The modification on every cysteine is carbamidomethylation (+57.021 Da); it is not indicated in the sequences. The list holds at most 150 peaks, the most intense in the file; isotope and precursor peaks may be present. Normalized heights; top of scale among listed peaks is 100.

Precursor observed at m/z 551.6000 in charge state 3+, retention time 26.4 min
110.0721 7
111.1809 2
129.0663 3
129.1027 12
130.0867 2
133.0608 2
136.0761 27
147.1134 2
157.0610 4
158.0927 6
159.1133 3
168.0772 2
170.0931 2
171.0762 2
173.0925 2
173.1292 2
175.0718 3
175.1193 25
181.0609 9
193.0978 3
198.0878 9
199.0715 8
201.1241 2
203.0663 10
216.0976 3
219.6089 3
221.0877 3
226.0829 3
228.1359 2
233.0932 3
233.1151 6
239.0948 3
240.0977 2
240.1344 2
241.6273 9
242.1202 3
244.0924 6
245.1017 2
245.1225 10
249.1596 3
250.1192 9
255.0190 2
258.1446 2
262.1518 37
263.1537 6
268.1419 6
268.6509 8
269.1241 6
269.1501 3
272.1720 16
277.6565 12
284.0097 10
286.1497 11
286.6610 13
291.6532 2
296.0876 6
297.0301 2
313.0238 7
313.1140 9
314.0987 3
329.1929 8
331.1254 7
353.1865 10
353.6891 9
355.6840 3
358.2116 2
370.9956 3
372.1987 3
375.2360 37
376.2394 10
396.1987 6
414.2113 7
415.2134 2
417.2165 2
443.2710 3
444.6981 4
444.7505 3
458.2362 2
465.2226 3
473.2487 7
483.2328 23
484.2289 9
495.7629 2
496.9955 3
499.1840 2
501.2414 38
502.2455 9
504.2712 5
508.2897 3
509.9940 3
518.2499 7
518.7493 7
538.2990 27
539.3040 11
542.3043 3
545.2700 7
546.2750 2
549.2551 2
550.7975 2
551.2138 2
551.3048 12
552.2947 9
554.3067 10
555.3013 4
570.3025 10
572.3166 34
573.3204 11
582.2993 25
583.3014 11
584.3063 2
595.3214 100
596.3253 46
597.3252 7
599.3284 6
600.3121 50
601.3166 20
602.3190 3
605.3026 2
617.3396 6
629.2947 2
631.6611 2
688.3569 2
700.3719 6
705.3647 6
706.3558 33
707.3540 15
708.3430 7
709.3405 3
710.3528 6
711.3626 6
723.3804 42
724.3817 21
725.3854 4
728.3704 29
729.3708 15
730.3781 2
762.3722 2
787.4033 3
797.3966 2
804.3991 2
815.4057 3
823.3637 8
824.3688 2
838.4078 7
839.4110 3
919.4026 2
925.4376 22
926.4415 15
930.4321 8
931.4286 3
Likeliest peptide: Q[Deamidated]RQSVQSDQGYISR, 90%
Modified residues: deamidation on Q1
Molecular formula: C67H109N23O26
Monoisotopic mass: 1651.7914 Da
Precursor mass error: -8.0 ppm
Bonds covered: 12 of 13
Protein: Interleukin-17 receptor A (IL17RA, Q96F46)
Position in protein: 786-799
Species: Homo sapiens
Observed mass: 1651.778 Da
Order not fixed by the main ion series: Q1-R2
Interpreted peaks: y(1) (175.1193); y(2) (262.1518); y(3) (375.2360); y(4) (538.2990); y(5) (595.3214); y(6) (723.3804); y(7) (838.4078); y(8) (925.4376); b(2) (286.1497); b(3) (414.2113); b(4) (501.2414); b(5) (600.3121); b(6) (728.3704); b(7) (815.4057); b(8) (930.4321); y(1)-NH3 (158.0927); y(2)-NH3 (245.1225); y(3)-NH3 (358.2116); y(6)-H2O (705.3647); y(6)-NH3 (706.3558); y(6)-H2O++ (353.1865); y(9)-H2O++ (518.2499); b(2)-H2O (268.1419); b(2)-NH3 (269.1241); b(3)-H2O (396.1987); b(4)-H2O (483.2328); b(4)-H2O++ (242.1202); b(5)-H2O (582.2993); b(5)-H2O++ (291.6532); b(6)-H2O (710.3528); b(6)-H2O++ (355.6840); b(7)-H2O (797.3966); b(10)-H2O++ (549.2551); a(4) (473.2487); a(5) (572.3166); a(6) (700.3719); a(7) (787.4033); internal IS-CO (173.1292); internal SD-CO (175.0718); internal QS-H2O (198.0878); internal IS (201.1241); internal SD (203.0663); internal QS (216.0976); internal VQ (228.1359); internal DQ (244.0924); internal QSD-H2O (313.1140); internal QSD (331.1254); internal RQS (372.1987); imm Y (136.0761); y(2) iso1 (263.1537); y(6)-H2O++ iso1 (353.6891); y(3) iso1 (376.2394); b(3) iso1 (415.2134); b(4) iso1 (502.2455); y(9)-H2O++ iso1 (518.7493); y(4) iso1 (539.3040); a(5) iso1 (573.3204); b(5)-H2O iso1 (583.3014); b(5)-H2O iso2 (584.3063); y(5) iso1 (596.3253); y(5) iso2 (597.3252); b(5) iso1 (601.3166); b(5) iso2 (602.3190); y(6)-NH3 iso1 (707.3540); y(6) iso1 (724.3817); y(6) iso2 (725.3854); b(6) iso1 (729.3708); b(6) iso2 (730.3781); y(7) iso1 (839.4110); y(8) iso1 (926.4415); b(8) iso1 (931.4286)

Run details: Source species: Homo sapiens. The fragmentation method was HCD.